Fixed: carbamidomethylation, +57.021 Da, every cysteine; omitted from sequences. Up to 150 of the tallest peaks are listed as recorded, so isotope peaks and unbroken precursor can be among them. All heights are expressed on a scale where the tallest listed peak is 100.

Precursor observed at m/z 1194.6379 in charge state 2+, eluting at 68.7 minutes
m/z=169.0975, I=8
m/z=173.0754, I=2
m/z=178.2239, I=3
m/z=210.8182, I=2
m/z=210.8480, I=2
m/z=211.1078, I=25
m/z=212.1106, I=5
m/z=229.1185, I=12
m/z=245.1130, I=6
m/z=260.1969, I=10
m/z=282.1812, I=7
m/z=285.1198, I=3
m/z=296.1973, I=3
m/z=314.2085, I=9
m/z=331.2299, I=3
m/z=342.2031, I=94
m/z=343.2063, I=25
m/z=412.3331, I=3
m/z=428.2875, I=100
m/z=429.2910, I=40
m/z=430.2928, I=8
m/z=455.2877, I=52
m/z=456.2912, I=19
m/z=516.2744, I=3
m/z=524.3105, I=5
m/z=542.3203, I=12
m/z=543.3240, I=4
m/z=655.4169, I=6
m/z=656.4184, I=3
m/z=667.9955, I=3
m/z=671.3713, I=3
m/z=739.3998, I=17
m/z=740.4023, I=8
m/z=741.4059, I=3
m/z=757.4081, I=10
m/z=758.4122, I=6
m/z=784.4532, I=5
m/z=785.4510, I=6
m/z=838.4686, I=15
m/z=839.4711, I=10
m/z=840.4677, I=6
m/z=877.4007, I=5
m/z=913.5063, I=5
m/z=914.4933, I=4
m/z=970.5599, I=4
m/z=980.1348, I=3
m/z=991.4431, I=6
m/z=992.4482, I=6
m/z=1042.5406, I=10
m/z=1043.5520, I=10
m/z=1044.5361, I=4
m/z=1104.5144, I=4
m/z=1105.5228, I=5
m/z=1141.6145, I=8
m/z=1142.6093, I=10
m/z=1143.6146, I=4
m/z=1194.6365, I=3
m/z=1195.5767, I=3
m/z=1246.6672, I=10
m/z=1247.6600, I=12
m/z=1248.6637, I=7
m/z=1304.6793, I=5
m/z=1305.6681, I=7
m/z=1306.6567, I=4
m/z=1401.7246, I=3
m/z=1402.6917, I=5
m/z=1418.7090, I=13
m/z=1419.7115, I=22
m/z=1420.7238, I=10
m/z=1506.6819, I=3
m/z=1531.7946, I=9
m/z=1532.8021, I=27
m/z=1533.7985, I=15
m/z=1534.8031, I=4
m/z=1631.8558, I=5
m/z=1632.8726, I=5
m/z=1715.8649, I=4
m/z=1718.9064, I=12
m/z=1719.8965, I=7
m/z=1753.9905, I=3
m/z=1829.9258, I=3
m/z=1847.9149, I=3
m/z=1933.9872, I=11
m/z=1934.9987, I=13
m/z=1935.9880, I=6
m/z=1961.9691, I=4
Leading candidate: (carb)-SVLISQSVINYVEEENIPALK - less likely, 25%
Neutral mass: 2387.261 Da
What each peak is: y4 (428.2875), y4 13C (429.2910), y12 13C (1419.7115), y12 (1418.7090), b11 (1247.6600), y2 (260.1969), y12 13C2 (1420.7238), y9 13C (1043.5520), y13-H2O^2 (757.4081), y10 13C (1142.6093), y9 (1042.5406), y13 (1531.7946), y3-NH3 (314.2085), y10 (1141.6145), y4 13C2 (430.2928), b11 13C (1248.6637), int. IPA (282.1812), y6 (655.4169), y7 (784.4532), y11 (1304.6793), y8 (913.5063), b9 (970.5599), y16-H2O^2 (914.4933), b15-H2O (1715.8649), y10 13C2 (1143.6146), parent^2 (1194.6365), b16-H2O (1829.9258), b6 (671.3713), b16 (1847.9149), y6 13C (656.4184), y3 (331.2299)

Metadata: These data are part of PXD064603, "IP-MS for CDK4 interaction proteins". Origin (species): Homo sapiens. Recorded for this sample: strain: HEK-293T; material: cells; genotype: Flag empty vector; treatment: anti-Flag immunoprecipitation; time: 48 h after transfection; extract: Flag M2-agarose pull-down, SDS-PAGE. The digest was prepared with trypsin. The spectra come from Orbitrap Fusion Lumos, and fragmentation was by HCD.